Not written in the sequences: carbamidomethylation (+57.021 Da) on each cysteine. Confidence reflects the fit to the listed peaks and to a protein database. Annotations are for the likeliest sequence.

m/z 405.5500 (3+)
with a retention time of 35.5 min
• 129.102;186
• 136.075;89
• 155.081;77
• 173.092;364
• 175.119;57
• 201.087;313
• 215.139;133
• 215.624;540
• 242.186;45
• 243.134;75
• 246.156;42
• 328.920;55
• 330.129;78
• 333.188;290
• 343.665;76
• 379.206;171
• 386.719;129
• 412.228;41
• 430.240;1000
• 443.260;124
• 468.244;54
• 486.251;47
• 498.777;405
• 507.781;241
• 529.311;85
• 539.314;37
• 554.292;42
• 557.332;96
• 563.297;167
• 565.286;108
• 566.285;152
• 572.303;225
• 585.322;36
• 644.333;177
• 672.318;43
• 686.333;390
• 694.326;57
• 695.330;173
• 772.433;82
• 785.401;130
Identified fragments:
  173.092 a2
  175.119 y1
  201.087 b2
  215.139 int EL-28
  215.624 y4^2
  242.186 int LK
  243.134 int EL
  246.156 y2
  330.129 b3
  333.188 y3
  386.719 y7^2
  412.228 y4-18
  430.240 y4
  443.260 y8^2
  498.777 y9-18^2
  507.781 y9^2
  529.311 y5
  563.297 y10-18^2
  572.303 y10^2
  644.333 y6
  686.333 b6
  772.433 y7
  785.401 b7
Peptide: AEELKDVPSAR
Assignment confidence: 99%
Mods: none
Chemical formula: C51H87N15O19
Calculated mass: 1213.6303 Da
Share of listed intensity explained: 77%
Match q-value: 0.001
Taxon: Schizosaccharomyces pombe
Residues the ladder does not order: none

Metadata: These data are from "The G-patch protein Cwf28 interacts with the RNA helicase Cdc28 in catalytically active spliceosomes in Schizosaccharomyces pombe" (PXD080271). Organism: Schizosaccharomyces pombe. Sample conditions: strain: h- cwf28-TAP::KanMX4; genotype: Cwf28 C-terminally TAP-tagged; material: tandem affinity purification eluate from cells; treatment: bait: Cwf28-TAP; medium: YE + 5S, 32 °C; extract: tandem affinity purification, tryptic digest. Digest: trypsin. Recorded with HCD fragmentation (instrument: LTQ Orbitrap Elite).